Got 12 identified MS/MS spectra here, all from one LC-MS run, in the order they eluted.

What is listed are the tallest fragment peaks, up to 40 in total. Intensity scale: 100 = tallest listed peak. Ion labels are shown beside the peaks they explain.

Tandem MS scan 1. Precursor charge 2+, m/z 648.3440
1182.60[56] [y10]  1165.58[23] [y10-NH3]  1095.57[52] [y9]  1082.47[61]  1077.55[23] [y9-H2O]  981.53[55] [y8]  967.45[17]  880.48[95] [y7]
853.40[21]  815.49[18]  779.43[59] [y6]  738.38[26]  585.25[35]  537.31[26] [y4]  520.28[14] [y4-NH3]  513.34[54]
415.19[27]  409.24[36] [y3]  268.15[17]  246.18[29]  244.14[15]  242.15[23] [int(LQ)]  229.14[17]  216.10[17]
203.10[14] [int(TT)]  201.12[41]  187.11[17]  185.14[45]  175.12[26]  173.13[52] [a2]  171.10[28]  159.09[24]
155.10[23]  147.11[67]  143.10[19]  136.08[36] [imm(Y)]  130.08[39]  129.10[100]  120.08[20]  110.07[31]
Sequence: LSNTTELQYVK (firm, 99%)
Mods: none | Order taken from the database: E6-L7, Y9-K11

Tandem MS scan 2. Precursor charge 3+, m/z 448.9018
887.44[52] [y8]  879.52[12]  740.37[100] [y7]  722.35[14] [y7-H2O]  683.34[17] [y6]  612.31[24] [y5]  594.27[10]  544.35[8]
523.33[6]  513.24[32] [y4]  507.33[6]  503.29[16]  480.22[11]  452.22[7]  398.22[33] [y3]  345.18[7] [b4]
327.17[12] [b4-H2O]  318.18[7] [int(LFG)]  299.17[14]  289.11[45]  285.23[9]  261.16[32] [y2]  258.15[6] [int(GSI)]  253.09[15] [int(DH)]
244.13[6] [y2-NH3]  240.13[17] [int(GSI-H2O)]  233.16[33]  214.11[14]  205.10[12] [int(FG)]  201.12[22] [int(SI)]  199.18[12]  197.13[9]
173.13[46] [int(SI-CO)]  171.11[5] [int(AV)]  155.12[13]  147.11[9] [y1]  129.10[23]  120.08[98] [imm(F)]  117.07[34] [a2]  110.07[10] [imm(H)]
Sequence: SGSILFGAVDHNK (firm, 98%)
Mods: none | Order taken from the database: S1-I4

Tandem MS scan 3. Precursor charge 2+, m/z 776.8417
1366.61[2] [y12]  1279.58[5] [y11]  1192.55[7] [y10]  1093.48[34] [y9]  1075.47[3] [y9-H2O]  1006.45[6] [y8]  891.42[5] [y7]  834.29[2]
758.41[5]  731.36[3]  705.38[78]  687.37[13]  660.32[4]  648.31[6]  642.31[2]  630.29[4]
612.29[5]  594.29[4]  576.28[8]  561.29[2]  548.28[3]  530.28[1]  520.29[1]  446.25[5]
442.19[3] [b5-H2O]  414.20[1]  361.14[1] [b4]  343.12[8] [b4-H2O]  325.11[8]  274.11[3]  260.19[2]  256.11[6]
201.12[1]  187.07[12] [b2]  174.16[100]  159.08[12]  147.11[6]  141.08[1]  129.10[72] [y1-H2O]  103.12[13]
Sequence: DASSVSDNESDWLK (good, 90%)
Mods: none | Order taken from the database: D1-A2, N8-K14

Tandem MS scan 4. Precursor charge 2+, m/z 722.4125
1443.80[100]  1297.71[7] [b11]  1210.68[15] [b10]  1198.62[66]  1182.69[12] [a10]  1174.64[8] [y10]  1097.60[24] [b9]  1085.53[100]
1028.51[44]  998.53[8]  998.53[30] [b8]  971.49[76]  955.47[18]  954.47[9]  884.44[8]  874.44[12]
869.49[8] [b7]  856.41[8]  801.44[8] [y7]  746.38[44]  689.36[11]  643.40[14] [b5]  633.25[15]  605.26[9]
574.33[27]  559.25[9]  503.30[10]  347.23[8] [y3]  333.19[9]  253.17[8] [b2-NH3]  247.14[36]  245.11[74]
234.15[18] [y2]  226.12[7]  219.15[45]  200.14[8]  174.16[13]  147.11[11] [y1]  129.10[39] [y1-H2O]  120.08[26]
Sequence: LRPYIPEEVLSK (firm, 99%)
Mods: none | Order taken from the database: L1-R2, P3-I5, P6-E7

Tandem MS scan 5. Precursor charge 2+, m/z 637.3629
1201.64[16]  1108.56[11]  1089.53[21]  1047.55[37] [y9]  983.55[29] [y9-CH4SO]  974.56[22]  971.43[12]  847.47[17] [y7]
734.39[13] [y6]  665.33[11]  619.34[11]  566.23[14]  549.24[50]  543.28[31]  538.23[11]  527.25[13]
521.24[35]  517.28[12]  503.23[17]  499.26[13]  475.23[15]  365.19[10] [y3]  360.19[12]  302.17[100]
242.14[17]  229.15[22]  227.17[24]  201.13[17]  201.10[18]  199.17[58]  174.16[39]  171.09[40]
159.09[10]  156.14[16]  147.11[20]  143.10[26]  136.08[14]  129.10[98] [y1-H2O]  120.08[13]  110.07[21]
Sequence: LIAELQQIM(ox)AK (good, 90%)
Mods: oxidation on M9 | Order taken from the database: A3-E4, Q6-I8, M9-K11

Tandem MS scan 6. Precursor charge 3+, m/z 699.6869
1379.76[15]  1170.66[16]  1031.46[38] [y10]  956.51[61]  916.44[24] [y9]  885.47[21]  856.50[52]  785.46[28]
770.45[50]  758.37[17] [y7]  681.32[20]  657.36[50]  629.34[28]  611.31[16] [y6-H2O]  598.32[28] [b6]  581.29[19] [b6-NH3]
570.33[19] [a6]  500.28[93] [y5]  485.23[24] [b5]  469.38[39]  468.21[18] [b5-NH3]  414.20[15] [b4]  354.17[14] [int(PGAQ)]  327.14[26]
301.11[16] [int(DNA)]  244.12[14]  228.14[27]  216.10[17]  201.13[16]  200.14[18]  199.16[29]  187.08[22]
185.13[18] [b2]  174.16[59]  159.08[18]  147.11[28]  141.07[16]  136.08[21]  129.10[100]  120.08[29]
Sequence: ALDNALINLQDGTEEPGAQK (good, 90%)
Mods: none | Order taken from the database: A1-L2, D3-N4, I7-Q10, G12-T13, P16-K20

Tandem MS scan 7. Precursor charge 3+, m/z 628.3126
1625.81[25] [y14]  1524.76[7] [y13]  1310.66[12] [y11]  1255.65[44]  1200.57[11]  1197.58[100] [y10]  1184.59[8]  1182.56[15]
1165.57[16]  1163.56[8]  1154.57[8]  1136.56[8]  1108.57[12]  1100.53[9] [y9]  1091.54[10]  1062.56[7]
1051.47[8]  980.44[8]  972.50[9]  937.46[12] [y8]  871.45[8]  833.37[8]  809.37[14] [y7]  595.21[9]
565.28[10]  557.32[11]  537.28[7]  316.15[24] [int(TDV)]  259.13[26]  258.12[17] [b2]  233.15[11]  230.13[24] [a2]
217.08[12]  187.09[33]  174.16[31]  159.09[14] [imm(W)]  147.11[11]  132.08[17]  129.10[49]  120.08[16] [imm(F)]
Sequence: AWTDVLPYKDAEEFAK (firm, 99%)
Mods: none | Order taken from the database: A1-W2, D4-V5, D10-K16

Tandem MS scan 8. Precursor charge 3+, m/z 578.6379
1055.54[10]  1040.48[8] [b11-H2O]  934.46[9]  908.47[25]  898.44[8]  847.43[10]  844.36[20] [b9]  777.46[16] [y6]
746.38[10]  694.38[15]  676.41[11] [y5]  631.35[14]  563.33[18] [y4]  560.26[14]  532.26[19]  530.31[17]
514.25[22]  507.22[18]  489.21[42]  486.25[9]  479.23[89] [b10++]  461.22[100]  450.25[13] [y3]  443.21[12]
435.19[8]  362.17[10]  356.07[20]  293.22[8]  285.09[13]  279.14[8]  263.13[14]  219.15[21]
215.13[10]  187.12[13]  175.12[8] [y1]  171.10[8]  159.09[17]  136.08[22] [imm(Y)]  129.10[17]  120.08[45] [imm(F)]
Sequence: AGAHTDYGALTLLFQR (good, 90%)
Mods: none | Order taken from the database: A1-A9, F14-Q15
Likely also present: LGWLTNLSTDTGANLR (3+), giving y5 (530.31), y6 (631.35), y7 (746.38), y8 (847.43), y9 (934.46)

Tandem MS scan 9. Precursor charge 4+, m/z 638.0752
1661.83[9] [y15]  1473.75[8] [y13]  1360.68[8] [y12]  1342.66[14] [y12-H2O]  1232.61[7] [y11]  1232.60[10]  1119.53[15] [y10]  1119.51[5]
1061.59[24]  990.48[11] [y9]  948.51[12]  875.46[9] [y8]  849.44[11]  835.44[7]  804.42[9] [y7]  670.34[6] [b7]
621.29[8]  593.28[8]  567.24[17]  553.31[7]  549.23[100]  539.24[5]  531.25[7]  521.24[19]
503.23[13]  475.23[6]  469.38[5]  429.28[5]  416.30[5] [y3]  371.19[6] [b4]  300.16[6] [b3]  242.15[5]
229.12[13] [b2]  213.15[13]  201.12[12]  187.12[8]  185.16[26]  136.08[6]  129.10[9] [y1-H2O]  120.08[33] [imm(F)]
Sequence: VEAALADAFSTLQIEDASADDLRK (firm, 99%)
Mods: none | Order taken from the database: V1-E2, L5-D7, A8-F9, S10-T11, S18-D21, L22-K24

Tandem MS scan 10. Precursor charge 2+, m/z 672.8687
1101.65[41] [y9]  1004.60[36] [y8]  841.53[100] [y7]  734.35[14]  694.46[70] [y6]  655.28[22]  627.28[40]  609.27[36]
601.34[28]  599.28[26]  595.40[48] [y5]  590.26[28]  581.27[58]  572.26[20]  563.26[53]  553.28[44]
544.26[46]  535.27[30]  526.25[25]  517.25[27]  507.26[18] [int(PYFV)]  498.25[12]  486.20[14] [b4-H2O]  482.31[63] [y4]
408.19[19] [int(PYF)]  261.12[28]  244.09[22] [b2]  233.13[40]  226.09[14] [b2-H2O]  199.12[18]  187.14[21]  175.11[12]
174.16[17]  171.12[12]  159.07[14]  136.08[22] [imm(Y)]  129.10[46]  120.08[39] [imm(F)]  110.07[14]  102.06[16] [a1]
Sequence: ENPYFVIPLPR (firm, 99%)
Mods: none | Order taken from the database: E1-N2, P8-R11

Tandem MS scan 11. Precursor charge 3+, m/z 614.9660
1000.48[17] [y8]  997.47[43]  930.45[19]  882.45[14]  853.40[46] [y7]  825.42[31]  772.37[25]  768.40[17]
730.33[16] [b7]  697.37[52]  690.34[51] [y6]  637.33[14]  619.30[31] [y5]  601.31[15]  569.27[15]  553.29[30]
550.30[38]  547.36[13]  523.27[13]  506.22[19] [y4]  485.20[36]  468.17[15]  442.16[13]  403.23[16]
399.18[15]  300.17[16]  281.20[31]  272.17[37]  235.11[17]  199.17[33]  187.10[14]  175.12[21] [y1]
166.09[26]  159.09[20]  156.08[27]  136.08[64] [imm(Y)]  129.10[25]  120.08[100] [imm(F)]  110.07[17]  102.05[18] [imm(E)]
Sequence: LISGDEDLFYALDESR (good, 90%)
Mods: none | Order taken from the database: L1-D7, D13-S15

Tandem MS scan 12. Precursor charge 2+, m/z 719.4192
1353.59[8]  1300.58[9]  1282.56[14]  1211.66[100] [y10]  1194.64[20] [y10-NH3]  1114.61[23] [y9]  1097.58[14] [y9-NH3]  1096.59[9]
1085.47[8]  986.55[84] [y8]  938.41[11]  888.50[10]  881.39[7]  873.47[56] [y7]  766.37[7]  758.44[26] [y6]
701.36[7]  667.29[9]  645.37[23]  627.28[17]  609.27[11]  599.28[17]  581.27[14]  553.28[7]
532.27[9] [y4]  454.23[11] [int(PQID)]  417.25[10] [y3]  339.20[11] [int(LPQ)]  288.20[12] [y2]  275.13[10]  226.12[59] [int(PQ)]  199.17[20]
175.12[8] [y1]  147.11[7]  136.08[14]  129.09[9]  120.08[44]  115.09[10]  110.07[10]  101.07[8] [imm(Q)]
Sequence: LLPQIDILDEIR (firm, 99%)
Mods: none | Order taken from the database: none

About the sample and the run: Proteolysis was carried out with trypsin.